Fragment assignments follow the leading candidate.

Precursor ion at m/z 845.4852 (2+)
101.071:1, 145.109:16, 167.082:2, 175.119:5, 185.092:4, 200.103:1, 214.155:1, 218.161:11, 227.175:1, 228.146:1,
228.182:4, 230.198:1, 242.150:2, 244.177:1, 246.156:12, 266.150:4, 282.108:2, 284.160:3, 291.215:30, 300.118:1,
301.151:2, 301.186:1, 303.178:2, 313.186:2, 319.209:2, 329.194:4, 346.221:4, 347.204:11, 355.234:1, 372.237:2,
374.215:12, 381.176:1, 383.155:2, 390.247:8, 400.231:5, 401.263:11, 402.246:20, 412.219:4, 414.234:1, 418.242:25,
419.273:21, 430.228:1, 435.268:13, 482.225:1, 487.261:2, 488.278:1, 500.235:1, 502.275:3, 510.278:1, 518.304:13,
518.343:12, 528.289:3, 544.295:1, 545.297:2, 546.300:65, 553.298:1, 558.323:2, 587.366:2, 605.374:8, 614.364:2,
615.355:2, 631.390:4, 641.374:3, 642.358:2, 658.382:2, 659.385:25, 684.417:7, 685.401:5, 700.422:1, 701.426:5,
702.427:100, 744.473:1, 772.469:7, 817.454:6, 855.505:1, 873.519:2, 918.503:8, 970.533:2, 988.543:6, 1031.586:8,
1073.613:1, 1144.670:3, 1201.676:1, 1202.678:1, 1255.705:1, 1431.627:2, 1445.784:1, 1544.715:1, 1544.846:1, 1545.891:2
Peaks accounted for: 291.215 y1 +K[iTRAQ4plex], 419.273 y2 +Q, 518.343 y3 +V, 605.374 y4 +S, 702.427 y5 +P, 817.454 y6 +D, 918.503 y7 +T, 1031.586 y8 +L, 1144.670 y9 +L, 246.156 b1 +[iTRAQ4plex]-T, 347.204 b2 +T, 418.242 b3 +A, 546.300 b4 +Q, 659.385 b5 +L, 772.469 b6 +L, 873.519 b7 +T, 988.543 b8 +D, 401.263 y2-H2O, 402.246 y2-NH3, 587.366 y4-H2O, 684.417 y5-H2O, 685.401 y5-NH3, 1255.705 y10-NH3, 329.194 b2-H2O, 400.231 b3-H2O, 528.289 b4-H2O, 641.374 b5-H2O, 642.358 b5-NH3, 855.505 b7-H2O, 970.533 b8-H2O, 218.161 a1, 319.209 a2, 390.247 a3, 518.304 a4, 631.390 a5, 744.473 a6, 167.082 int(PS-H2O), 185.092 int(PS), 200.103 int(AQ), 214.155 int(QL-CO), 227.175 int(LL), 242.150 int(QL), 266.150 int(PSV-H2O), 282.108 int(DPS-H2O), 284.160 int(PSV), 300.118 int(DPS), 301.151 int(TAQ), 313.186 int(AQL), 355.234 int(QLL), 412.219 int(PSVQ), 414.234 int(TAQL), 101.071 immonium Q, 145.109 whole tag
Proposed sequence: [iTRAQ4plex]-TTAQLLTDPSVQK[iTRAQ4plex]
Probability correct: 99%
PTMs: an iTRAQ 4-plex tag on the N-terminus and an iTRAQ 4-plex tag on K13; Formula: C68[13C]6H128N18[15N]2O24; Monoisotopic mass: 1688.9552 Da; Mass error: +0.4 ppm; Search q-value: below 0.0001; Source protein: Ciliary microtubule inner protein 2A (Cimip2a, Q9D4K5); Position in protein: 38-50

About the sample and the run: Sample from Mus musculus. Sample conditions: material: sperm; itraq mix: Cmtm4 knockout and wild type. The digestion used trypsin. What were the spectra measured on? Q Exactive.